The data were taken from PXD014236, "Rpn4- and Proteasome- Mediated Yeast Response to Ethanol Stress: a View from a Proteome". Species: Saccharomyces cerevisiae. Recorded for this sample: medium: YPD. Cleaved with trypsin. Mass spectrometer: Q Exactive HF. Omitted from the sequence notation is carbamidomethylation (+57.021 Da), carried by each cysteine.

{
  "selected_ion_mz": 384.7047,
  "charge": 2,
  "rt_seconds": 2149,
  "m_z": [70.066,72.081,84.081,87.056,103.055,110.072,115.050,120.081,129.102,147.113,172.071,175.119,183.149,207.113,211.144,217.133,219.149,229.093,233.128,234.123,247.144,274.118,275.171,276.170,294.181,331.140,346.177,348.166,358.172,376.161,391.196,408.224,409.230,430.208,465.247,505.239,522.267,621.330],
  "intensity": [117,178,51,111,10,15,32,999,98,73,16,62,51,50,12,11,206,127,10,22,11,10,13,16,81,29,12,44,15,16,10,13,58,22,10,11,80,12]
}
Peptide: FVGGNFK
Estimated probability: 95%
Other contenders: none close
PTMs: none
Elemental formula: C37H53N9O9
Monoisotopic mass: 767.3966 Da
Matched intensity: 80%
Bond coverage: 6 of 6
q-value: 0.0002
Source protein: Triosephosphate isomerase (TPI1, P00942)
Protein's organism: Saccharomyces cerevisiae
Termini: one end was not made by the enzyme
Order taken from the database: none
Assigned peaks:
147.113 y_1
294.181 y_2
408.224 y_3
465.247 y_4
233.128 y_4++
522.267 y_5
621.330 y_6
247.144 b_2
129.102 y_1-H2O
391.196 y_3-NH3
505.239 y_5-NH3
219.149 a_2
276.170 a_3
115.050 int. GG
172.071 int. GN
229.093 int. GGN
376.161 int. GGNF
72.081 immonium V
84.081 immonium K-NH3
87.056 immonium N
120.081 immonium F